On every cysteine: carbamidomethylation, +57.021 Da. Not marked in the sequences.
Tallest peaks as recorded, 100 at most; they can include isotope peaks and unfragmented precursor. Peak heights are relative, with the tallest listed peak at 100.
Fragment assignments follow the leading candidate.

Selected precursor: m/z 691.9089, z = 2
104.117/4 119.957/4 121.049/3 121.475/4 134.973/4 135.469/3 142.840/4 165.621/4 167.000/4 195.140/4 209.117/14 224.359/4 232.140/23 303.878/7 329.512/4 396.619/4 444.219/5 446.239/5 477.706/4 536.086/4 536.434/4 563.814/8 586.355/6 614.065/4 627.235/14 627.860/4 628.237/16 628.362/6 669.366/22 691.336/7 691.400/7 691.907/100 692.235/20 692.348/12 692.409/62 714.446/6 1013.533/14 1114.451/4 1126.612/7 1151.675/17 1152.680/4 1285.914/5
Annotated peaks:
y2 +GR	232.140
y4 +PN(+0.98)	444.219
y6 +PK	669.366
y9 +SEK	1013.533
y10 +L	1126.612
y10++	563.814
y11++ +K	627.860
b5	586.355
b6 +K	714.446
b10	1151.675
precursor++	691.907
y11++ isotope	628.362
precursor++ isotope	692.409
b10 isotope	1152.680
Best hit: KKLSEKPKPN(+0.98)GR
Chance of being right: 0.99
Precursor mass error: -0.7 ppm
Share of listed intensity explained: 62%
Bond coverage: 7 of 11
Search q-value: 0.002
Protein match: Protein LYRIC (MTDH, Q86UE4)
Taxon: Homo sapiens
Order not fixed by the main ion series: S4-E5, P7-K8, P9-N10, G11-R12

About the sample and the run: Source species: Homo sapiens. The sample: material: right atrium biopsy; clinical group: mitral valve regurgitation; fraction: 11. Cleaved with trypsin. MS instrument: Q Exactive | fragmentation: HCD.